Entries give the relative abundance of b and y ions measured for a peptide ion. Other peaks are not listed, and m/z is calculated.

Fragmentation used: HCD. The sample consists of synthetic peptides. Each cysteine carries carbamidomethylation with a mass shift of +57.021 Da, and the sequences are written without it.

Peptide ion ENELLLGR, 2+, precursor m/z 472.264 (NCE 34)
175.12 999 y1
232.14 375 y2
244.09 135 b2
345.22 728 y3
373.14 124 b3
458.31 836 y4
486.22 22 b4
571.39 432 y5
700.44 276 y6
814.48 46 y7

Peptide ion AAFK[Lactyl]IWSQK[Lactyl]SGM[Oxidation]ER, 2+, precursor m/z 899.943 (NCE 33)
143.08 29 b2
175.12 150 y1
290.15 121 b3
304.16 62 y2
451.20 17 y3
462.22 58 y7(2+)
490.27 491 b4
508.22 130 y4
595.25 230 y5
598.77 13 y9(2+)
603.35 148 b5
755.37 12 y11(2+)
789.43 51 b6
795.37 182 y6
876.46 24 b7
923.43 180 y7
1010.46 545 y8
1196.54 999 y9
1204.64 15 b9
1309.62 415 y10
1509.74 45 y11

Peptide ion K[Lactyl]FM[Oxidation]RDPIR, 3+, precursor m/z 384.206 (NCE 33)
175.12 550 y1
193.13 28 y3(2+)
288.20 62 y2
328.70 69 y5(2+)
348.19 22 b2
383.68 18 b5(2+)
385.26 999 y3
402.21 55 y6(2+)
475.75 80 y7(2+)
500.28 71 y4
656.38 14 y5

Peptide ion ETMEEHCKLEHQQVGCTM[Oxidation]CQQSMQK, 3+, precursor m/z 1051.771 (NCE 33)
147.11 256 y1
231.10 999 b2
362.14 535 b3
491.18 580 b4
620.22 735 b5

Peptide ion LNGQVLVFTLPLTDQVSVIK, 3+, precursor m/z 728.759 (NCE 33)
147.11 98 y1
228.13 109 b2
260.20 91 y2
285.16 91 b3
359.27 38 y3
413.21 60 b4
445.25 13 y8(2+)
446.30 162 y4
512.28 137 b5
545.37 71 y5
550.32 311 y10(2+)
606.86 21 y11(2+)
625.37 137 b6
673.42 100 y6
724.44 158 b7
788.45 140 y7
871.50 48 b8
889.50 454 y8
972.55 42 b9
1002.58 178 y9
1085.64 11 b10
1099.64 999 y10
1212.72 40 y11
1313.77 29 y12
1460.84 18 y13

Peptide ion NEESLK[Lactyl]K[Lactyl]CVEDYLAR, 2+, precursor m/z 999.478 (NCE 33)
175.12 999 y1
244.09 946 b2
246.16 426 y2
359.24 290 y3
373.14 425 b3
522.30 734 y4
637.33 244 y5
766.37 490 y6
865.44 403 y7

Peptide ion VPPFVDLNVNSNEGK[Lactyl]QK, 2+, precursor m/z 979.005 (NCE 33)
147.11 141 y1
197.13 275 b2
275.17 93 y2
294.18 58 b3
441.25 296 b4
475.29 74 y3
532.31 235 y4
540.32 63 b5
655.34 22 b6
661.35 81 y5
768.43 31 b7
775.39 110 y6
862.43 158 y7
880.94 64 y15(2+)
882.47 90 b8
929.47 999 y16(2+)
976.47 338 y8
981.54 30 b9
1075.54 158 y9
1095.58 31 b10
1189.58 253 y10
1302.66 171 y11
1417.69 280 y12
1516.76 115 y13
1663.83 57 y14
1760.88 310 y15

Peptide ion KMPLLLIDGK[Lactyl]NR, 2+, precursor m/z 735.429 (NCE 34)
175.12 562 y1
289.16 100 y2
546.30 400 y4
605.86 141 y10(2+)
661.33 225 y5
671.38 111 y11(2+)
774.41 639 y6
887.49 498 y7
981.58 185 b9
1000.58 525 y8
1113.66 186 y9
1210.72 999 y10

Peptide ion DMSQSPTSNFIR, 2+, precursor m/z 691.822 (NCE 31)
175.12 385 y1
247.07 339 b2
288.20 128 y2
334.11 151 b3
417.73 108 y7(2+)
461.24 17 y8(2+)
462.17 30 b4
549.20 75 b5
549.31 60 y4
636.35 70 y5
737.39 121 y6
834.45 999 y7
921.48 808 y8
1049.54 151 y9
1136.57 196 y10
1267.61 14 y11

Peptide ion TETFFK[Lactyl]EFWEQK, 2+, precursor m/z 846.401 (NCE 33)
147.11 279 y1
231.10 999 b2
275.17 331 y2
332.15 345 b3
404.21 206 y3
590.29 472 y4
607.30 78 y8(2+)
737.36 473 y5
866.40 510 y6
1066.52 573 y7
1213.59 602 y8
1360.66 260 y9
1461.70 197 y10

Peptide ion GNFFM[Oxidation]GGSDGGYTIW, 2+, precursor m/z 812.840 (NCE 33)
172.07 292 b2
205.10 999 y1
318.18 382 y2
319.14 370 b3
613.24 93 b5
1043.39 168 b11

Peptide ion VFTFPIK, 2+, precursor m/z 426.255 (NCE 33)
147.11 244 y1
247.14 80 b2
260.20 99 y2
348.19 16 b3
357.25 999 y3
504.32 187 y4
605.37 185 y5
752.43 195 y6

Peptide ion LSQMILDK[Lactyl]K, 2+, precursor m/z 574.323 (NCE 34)
147.11 279 y1
201.12 178 b2
329.18 241 b3
344.72 15 y5(2+)
347.23 999 y2
460.22 148 b4
462.26 536 y3
573.31 32 b5
575.34 865 y4
686.39 55 b6
688.42 668 y5
819.46 666 y6
947.52 152 y7
1034.56 391 y8